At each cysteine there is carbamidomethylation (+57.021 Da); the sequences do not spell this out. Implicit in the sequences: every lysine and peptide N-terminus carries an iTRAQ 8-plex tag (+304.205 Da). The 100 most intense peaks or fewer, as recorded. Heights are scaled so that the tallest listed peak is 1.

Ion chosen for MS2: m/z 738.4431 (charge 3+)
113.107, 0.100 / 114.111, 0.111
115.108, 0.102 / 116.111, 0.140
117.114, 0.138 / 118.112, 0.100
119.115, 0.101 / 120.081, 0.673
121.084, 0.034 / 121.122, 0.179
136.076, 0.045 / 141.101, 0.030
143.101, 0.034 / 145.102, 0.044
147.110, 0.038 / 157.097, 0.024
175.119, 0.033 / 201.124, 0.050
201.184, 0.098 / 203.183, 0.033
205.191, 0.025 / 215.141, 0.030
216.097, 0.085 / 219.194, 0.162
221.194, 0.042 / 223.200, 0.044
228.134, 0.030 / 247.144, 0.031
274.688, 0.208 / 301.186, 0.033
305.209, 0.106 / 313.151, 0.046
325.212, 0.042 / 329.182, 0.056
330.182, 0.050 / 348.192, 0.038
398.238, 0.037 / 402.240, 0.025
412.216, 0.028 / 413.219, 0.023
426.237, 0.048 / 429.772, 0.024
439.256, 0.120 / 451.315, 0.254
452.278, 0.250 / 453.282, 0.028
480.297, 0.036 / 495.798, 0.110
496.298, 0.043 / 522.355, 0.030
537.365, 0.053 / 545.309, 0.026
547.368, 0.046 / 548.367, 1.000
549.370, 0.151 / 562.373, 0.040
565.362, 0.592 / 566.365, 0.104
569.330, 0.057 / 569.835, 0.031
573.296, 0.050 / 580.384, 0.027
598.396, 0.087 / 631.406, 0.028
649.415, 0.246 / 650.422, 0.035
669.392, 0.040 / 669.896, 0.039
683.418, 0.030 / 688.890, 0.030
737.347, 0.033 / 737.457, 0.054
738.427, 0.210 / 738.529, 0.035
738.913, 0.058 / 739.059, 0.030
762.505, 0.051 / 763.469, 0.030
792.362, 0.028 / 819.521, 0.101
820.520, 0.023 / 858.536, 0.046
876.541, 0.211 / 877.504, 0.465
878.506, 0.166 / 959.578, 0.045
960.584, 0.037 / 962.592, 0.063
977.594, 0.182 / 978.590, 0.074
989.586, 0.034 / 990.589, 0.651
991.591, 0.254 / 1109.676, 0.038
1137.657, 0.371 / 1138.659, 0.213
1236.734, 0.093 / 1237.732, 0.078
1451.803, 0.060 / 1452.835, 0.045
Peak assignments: y1 +K (451.315); y2 +P (548.367); y2(2+) (274.688); y3 +T (649.415); y3(2+) (325.212); y4 +L (762.505); y5 +G (819.521); y6 +G (876.541); y7 +T (977.594); b1 +F (452.278); b2 +I (565.362); b4 +PT (763.469); b6 +GG (877.504); b7 +L (990.589); b8 +F (1137.657); b9 +V (1236.734); b12 +TGG (1451.803); y3-H2O (631.406); y6-H2O (858.536); y6-H2O(2+) (429.772); y7-H2O (959.578); y7-H2O(2+) (480.297); a2 (537.365); a7 (962.592); int. VT (201.124); int. TGG (216.097); int. GGL (228.134); int. FV (247.144); int. PTGG (313.151); int. TGGL (329.182); int. FVT-H2O (330.182); int. FVT (348.192); intact tag (305.209); tag reporter (113.107); tag reporter (114.111); tag reporter (115.108); tag reporter (116.111); tag reporter (117.114); tag reporter (118.112); tag reporter (119.115); tag reporter (121.122); b1 iso1 (453.282); y2 iso1 (549.370); b2 iso1 (566.365); y3 iso1 (650.422); y5 iso1 (820.520); b6 iso1 (878.506); y7-H2O iso1 (960.584); y7 iso1 (978.590); b7 iso1 (991.591); b8 iso1 (1138.659); b9 iso1 (1237.732)
Peptide matches:
  FIPTGGLFVTGGLTPK: 99%
Modifications: only the fixed ones
Calculated monoisotopic mass: 2212.3081 Da
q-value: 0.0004
Observed mass: 2212.307 Da
Order not shown by the fragments: P3-T4

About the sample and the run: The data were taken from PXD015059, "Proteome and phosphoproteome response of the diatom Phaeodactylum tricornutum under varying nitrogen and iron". The biological material was derived from Phaeodactylum tricornutum. Proteins were cut into peptides with trypsin. Source instrument: LTQ Orbitrap Velos.